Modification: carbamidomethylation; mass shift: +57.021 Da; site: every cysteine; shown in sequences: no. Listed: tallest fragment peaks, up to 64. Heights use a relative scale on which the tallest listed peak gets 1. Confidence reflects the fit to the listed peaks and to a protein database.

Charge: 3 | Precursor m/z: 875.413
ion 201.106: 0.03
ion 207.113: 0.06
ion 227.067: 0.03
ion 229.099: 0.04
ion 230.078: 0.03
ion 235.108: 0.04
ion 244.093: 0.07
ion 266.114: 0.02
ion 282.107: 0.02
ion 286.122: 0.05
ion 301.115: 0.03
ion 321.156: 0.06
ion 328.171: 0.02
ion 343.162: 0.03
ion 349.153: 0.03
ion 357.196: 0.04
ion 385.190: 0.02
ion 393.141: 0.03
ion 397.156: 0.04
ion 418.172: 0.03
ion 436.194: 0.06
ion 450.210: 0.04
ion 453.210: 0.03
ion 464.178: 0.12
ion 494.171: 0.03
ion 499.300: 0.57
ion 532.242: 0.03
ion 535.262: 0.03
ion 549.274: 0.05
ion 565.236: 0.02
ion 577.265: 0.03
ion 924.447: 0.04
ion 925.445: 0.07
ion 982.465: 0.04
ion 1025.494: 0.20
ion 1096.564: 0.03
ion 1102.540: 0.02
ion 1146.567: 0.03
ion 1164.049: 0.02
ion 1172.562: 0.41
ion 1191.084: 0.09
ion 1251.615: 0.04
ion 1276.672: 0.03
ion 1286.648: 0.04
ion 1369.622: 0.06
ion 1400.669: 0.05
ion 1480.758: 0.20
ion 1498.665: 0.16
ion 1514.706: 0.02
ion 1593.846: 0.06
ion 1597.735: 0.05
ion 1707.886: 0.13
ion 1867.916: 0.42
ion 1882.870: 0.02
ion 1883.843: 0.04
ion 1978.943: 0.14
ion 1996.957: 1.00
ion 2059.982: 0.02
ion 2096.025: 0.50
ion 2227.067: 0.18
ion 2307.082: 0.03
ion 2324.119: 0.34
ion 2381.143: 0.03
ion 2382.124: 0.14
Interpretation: DQGPMVECNIGFIETYRDPAGVR (0.99)
Calculated monoisotopic mass: 2623.2159 Da
Organism: Sordaria macrospora
Fragment assignments:
ion 201.106: 0.03 = internal PM-CO
ion 207.113: 0.06 = none
ion 227.067: 0.03 = b2-NH3
ion 229.099: 0.04 = internal PM
ion 230.078: 0.03 = none
ion 235.108: 0.04 = none
ion 244.093: 0.07 = b2
ion 266.114: 0.02 = none
ion 282.107: 0.02 = none
ion 286.122: 0.05 = internal GPM
ion 301.115: 0.03 = b3
ion 321.156: 0.06 = none
ion 328.171: 0.02 = internal PMV
ion 343.162: 0.03 = none
ion 349.153: 0.03 = none
ion 357.196: 0.04 = none
ion 385.190: 0.02 = internal GPMV
ion 393.141: 0.03 = none
ion 397.156: 0.04 = none
ion 418.172: 0.03 = none
ion 436.194: 0.06 = none
ion 450.210: 0.04 = none
ion 453.210: 0.03 = none
ion 464.178: 0.12 = none
ion 494.171: 0.03 = none
ion 499.300: 0.57 = y5
ion 532.242: 0.03 = none
ion 535.262: 0.03 = none
ion 549.274: 0.05 = none
ion 565.236: 0.02 = none
ion 577.265: 0.03 = none
ion 924.447: 0.04 = none
ion 925.445: 0.07 = none
ion 982.465: 0.04 = none
ion 1025.494: 0.20 = none
ion 1096.564: 0.03 = none
ion 1102.540: 0.02 = none
ion 1146.567: 0.03 = none
ion 1164.049: 0.02 = none
ion 1172.562: 0.41 = none
ion 1191.084: 0.09 = y21 2+
ion 1251.615: 0.04 = none
ion 1276.672: 0.03 = y11
ion 1286.648: 0.04 = none
ion 1369.622: 0.06 = none
ion 1400.669: 0.05 = none
ion 1480.758: 0.20 = y13
ion 1498.665: 0.16 = none
ion 1514.706: 0.02 = none
ion 1593.846: 0.06 = y14
ion 1597.735: 0.05 = none
ion 1707.886: 0.13 = y15
ion 1867.916: 0.42 = y16
ion 1882.870: 0.02 = none
ion 1883.843: 0.04 = none
ion 1978.943: 0.14 = y17-H2O
ion 1996.957: 1.00 = y17
ion 2059.982: 0.02 = none
ion 2096.025: 0.50 = y18
ion 2227.067: 0.18 = y19
ion 2307.082: 0.03 = y20-NH3
ion 2324.119: 0.34 = y20
ion 2381.143: 0.03 = y21
ion 2382.124: 0.14 = none

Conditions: The sample was taken from Sordaria macrospora. Sample details: material: mycelium; medium: Sordaria Westergaard's medium with 50 nM biotin and 40 mg/L arginine; time: 4 days growth; treatment: biotin boost 10 µM, 30 min; extract: biotin affinity purification (Strep-Tactin). Protease: trypsin. Mass spectrometer used: Q Exactive HF. Fragment peaks have been charge-reduced to 1+ wherever their charge could be determined.